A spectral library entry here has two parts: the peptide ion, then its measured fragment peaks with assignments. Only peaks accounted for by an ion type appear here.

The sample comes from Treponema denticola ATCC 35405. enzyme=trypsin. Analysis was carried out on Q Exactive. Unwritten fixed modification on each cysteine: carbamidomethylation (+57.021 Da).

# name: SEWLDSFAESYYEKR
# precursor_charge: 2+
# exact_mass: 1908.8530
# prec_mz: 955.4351
ProductMz    Relative [%] ion
120.081      11           imm. F
136.076      9            imm. Y
158.093      2            y1-NH3
159.092      100          imm. W
175.119      20           y1
189.087      9            a2
199.072      2            b2-H2O
217.082      17           b2
229.119      3            int(LD)
272.175      13           int(WL-CO)
286.187      2            y2-NH3
300.171      4            int(WL)
303.214      16           y2
385.150      2            b3-H2O
403.161      19           b3
415.195      5            int(WLD)
498.239      3            b4-H2O
516.247      2            b4
595.322      4            y4
758.383      5            y5
845.415      14           y6
974.459      10           y7
1045.495     19           y8
1192.563     11           y9
1279.596     20           y10
1376.620     3            y11-H2O
1377.593     4            y11-NH3
1394.623     25           y11
1507.702     9            y12
END
Reliability: firm

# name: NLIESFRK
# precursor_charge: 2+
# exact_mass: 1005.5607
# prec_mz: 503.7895
ProductMz    Relative [%] ion
120.081      33           imm. F
129.102      33           y1-H2O
130.086      10           y1-NH3
147.113      15           y1
200.139      100          a2
207.113      5            int(SF-CO)
211.108      3            b2-NH3
215.139      5            int(IE-CO)
217.081      3            int(ES)
228.134      25           b2
235.107      4            int(SF)
243.133      4            int(IE)
286.188      6            y2-NH3
341.218      7            b3
520.256      8            int(ESFR)
537.315      22           y4
648.346      10           y5-H2O
649.336      4            y5-NH3
666.357      43           y5
762.417      4            y6-NH3
779.441      42           y6
END
Reliability: firm

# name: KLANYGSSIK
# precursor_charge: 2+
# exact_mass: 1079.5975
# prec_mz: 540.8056
ProductMz    Relative [%] ion
129.102      100          y1-H2O
130.086      33           y1-NH3
136.076      15           imm. Y
147.113      30           y1
214.191      3            a2
224.176      8            b2-H2O
225.160      4            b2-NH3
242.187      4            b2
260.197      6            y2
299.172      5            int(LAN)
347.228      6            y3
410.241      3            b4-NH3
434.262      6            y4
491.283      13           y5
654.347      10           y6
768.386      8            y7
803.402      4            b8-H2O
804.387      4            b8-NH3
821.418      5            b8
839.425      28           y8
952.511      14           y9
END
Reliability: firm

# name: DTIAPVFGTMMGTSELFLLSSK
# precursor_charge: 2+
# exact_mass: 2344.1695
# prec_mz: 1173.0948
ProductMz    Relative [%] ion
120.081      28           imm. F
129.103      17           y1-H2O
130.087      9            y1-NH3
147.113      18           y1
169.097      14           int(AP)
169.134      73           int(PV-CO)
185.128      7            int(IA)
187.144      6            int(TI-CO)
189.087      11           a2
197.128      56           int(PV)
199.072      20           b2-H2O
201.123      8            int(LS)
215.139      7            int(TI)
217.082      36           b2
234.145      18           y2
261.159      11           int(LF)
268.165      13           int(APV)
302.171      7            a3
306.145      11           int(FGT)
312.155      100          b3-H2O
321.177      40           y3
330.165      50           b3
344.198      17           int(PVF)
383.193      9            b4-H2O
401.205      24           b4
434.261      27           y4
498.258      7            b5
502.265      7            int(PVFGT)
547.346      24           y5
633.305      8            int(PVFGTM)
694.417      23           y6
807.500      12           y7
1023.573     10           y9
1124.606     8            y10
1181.645     26           y11
1312.687     20           y12
1443.724     9            y13
1544.766     9            y14
1601.792     13           y15
1748.859     11           y16
1944.974     6            y18
END
Reliability: firm

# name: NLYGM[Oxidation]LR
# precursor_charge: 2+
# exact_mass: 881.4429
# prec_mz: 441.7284
ProductMz    Relative [%] ion
136.076      61           imm. Y
158.092      9            y1-NH3
175.119      42           y1
200.139      86           a2
211.107      4            b2-NH3
228.135      8            b2
271.176      7            y2-NH3
288.203      9            y2
428.261      47           y4-CH4SO
492.260      25           y4
591.325      100          y5-CH4SO
655.323      22           y5
704.408      5            y6-CH4SO
END
Reliability: firm